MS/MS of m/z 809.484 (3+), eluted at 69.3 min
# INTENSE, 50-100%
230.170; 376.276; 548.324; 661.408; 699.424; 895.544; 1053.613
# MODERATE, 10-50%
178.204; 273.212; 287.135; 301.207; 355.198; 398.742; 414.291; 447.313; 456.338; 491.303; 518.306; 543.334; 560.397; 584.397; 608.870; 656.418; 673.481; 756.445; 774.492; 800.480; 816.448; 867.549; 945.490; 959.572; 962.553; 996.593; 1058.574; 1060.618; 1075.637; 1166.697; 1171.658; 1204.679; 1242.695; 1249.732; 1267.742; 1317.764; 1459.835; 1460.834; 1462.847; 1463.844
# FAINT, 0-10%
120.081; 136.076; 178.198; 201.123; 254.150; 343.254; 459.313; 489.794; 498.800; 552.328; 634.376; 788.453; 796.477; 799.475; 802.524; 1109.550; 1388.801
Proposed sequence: (+229.16)-LIQDPVTGITVTGQIIGDK(+229.16), probability 99%
Modifications: a TMT 6/10/11-plex tag on the N-terminus and a TMT 6/10/11-plex tag on K19
Chemical formula: C103[13C]8H190N24[15N]2O33
Intensity explained: 51%
Bonds covered: 17 of 18
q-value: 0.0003
Protein match: Inter-alpha-trypsin inhibitor heavy chain H3 (Itih3, Q61704)
Order taken from the database: G13-Q14
Matched peaks: 201.12 (internal VT); 230.17 (whole tag); 287.14 (internal TGQ); 343.25 (b1+); 355.20 (internal PVTG); 376.28 (y1+); 456.34 (b2+); 491.30 (y2+); 548.32 (y3+); 584.40 (b3+); 661.41 (y4+); 699.42 (b4+); 774.49 (y5+); 796.48 (b5+); 867.55 (a6+); 895.54 (b6+); 959.57 (y7+); 996.59 (b7+); 1053.61 (b8+); 1060.62 (y8+); 1166.70 (b9+); 1249.73 (b10-H2O+); 1267.74 (b10+)

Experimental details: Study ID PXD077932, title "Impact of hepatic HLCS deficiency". Sample source (organism): Mus musculus. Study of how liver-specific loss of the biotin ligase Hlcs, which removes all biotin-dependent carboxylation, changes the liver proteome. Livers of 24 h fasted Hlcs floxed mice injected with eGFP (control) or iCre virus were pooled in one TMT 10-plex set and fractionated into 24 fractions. Experimental condition: run type: fraction series; material: liver; genotype: Hlcs floxed; time: 24 h fasted; tmt mix: eGFP-injected control and iCre-injected Hlcs liver knockout; fraction: 10. Proteins were proteolysed with trypsin. Fragment spectra were generated by HCD and measured on Orbitrap Fusion Lumos.